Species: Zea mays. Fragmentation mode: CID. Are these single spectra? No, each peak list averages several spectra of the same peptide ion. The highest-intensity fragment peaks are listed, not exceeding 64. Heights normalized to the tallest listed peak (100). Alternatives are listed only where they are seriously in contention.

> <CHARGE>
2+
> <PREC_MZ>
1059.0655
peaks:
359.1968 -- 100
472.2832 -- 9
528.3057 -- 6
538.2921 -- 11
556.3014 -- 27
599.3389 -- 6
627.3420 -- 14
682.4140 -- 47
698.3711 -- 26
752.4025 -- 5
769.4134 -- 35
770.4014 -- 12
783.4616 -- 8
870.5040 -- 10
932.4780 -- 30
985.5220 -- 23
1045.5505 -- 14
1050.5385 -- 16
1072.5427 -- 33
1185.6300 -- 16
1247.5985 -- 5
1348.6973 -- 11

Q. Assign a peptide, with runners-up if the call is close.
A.
* LGSGVAAAAAYLSN(deam)STPLIPSR	0.99

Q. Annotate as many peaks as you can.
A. y3 +PSR at 359.1968, y4 +I at 472.2832, y6 +PL at 682.4140, y7 +T at 783.4616, y8 +S at 870.5040, y9 +N(deam) at 985.5220, y10 +S at 1072.5427, y11 +L at 1185.6300, y12 +Y at 1348.6973, b7 at 556.3014, b8 +A at 627.3420, b9 +A at 698.3711, b10 +A at 769.4134, b11 +Y at 932.4780, b12 +L at 1045.5505, b14 +SN(deam) at 1247.5985, b7-H2O at 538.2921, a7 at 528.3057, a8 at 599.3389, precursor-NH3 2+ at 1050.5385